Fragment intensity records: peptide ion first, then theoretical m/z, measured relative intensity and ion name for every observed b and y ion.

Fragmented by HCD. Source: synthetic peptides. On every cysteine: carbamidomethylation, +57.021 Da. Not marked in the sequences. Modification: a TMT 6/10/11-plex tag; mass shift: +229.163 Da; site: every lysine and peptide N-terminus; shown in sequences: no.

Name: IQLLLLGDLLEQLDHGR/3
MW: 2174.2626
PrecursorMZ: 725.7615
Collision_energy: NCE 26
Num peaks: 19
232.140 33 y2
369.199 50 y3
427.709 17 y7++
484.226 50 y4
540.793 33 y9++
584.397 17 b3
597.310 33 y5
598.307 17 y10++
626.818 33 y11++
683.360 17 y12++
697.481 67 b4
810.565 100 b5
854.411 83 y7
923.649 17 b6
967.496 50 y8
972.572 17 b15++
1095.698 50 b8
1208.782 17 b9
1252.628 33 y11

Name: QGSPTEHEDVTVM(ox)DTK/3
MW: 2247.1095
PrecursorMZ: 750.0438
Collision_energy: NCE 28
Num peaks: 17
376.276 7 y1
477.323 20 y2
483.746 27 b7++
548.267 40 b8++
592.350 20 y3
605.781 100 b9++
641.824 13 y9++
655.315 80 b10++
705.839 40 b11++
710.353 13 y10++
739.386 47 y4
755.373 13 b12++
828.890 13 b13++
829.425 27 b6
838.454 20 y5
886.404 13 b14++
939.502 33 y6

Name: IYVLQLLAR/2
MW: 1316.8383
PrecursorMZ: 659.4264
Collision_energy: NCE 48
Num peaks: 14
175.119 85 y1
246.156 15 y2
343.254 69 b1
359.240 13 y3
472.324 11 y4
506.318 80 b2
600.383 5 y5
605.386 100 b3
713.467 9 y6
718.470 56 b4
812.535 8 y7
846.529 33 b5
959.613 4 b6
975.599 19 y8

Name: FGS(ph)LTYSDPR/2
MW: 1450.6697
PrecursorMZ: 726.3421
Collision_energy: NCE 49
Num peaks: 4
175.119 91 y1
272.172 100 y2
377.239 11 b1
434.260 7 b2

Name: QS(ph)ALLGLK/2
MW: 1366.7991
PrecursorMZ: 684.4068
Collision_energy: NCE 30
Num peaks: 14
330.236 10 y4++
358.229 48 b1
376.276 100 y1
489.360 24 y2
525.227 23 b2
546.381 100 y3
596.264 16 b3
659.465 67 y4
709.348 47 b4
772.549 40 y5
822.432 39 b5
843.586 77 y6
879.454 8 b6
1010.585 14 y7

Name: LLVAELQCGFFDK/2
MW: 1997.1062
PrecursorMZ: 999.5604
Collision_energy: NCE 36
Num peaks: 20
343.254 89 b1
376.276 100 y1
456.338 89 b2
491.303 22 y2
555.407 59 b3
626.444 32 b4
638.371 21 y3
755.486 54 b5
785.440 8 y4
842.461 19 y5
868.570 20 b6
996.629 12 b7
1002.492 22 y6
1130.550 10 y7
1156.660 3 b8
1213.681 4 b9
1243.634 9 y8
1372.677 5 y9
1443.714 8 y10
1542.782 5 y11

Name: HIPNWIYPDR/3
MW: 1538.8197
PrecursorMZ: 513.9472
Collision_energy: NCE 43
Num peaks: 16
175.119 44 y1
194.103 1 y3++
240.660 1 b2++
289.187 2 b3++
290.146 4 y2
346.208 7 b4++
367.229 100 b1
387.199 30 y3
439.248 1 b5++
480.313 67 b2
550.262 41 y4
663.346 16 y5
691.409 19 b4
849.425 7 y6
877.488 1 b5
963.468 4 y7

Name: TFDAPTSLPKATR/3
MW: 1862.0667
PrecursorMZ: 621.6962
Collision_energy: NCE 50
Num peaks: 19
175.119 25 y1
276.167 3 y2
331.218 19 b1
347.204 4 y3
401.261 2 y5++
478.286 11 b2
593.313 100 b3
600.369 2 y9++
664.350 35 b4
704.462 1 y4
761.403 2 b5
801.514 11 y5
862.451 3 b6
914.598 2 y6
949.483 2 b7
1001.630 3 y7
1102.678 3 y8
1199.731 4 y9
1270.768 1 y10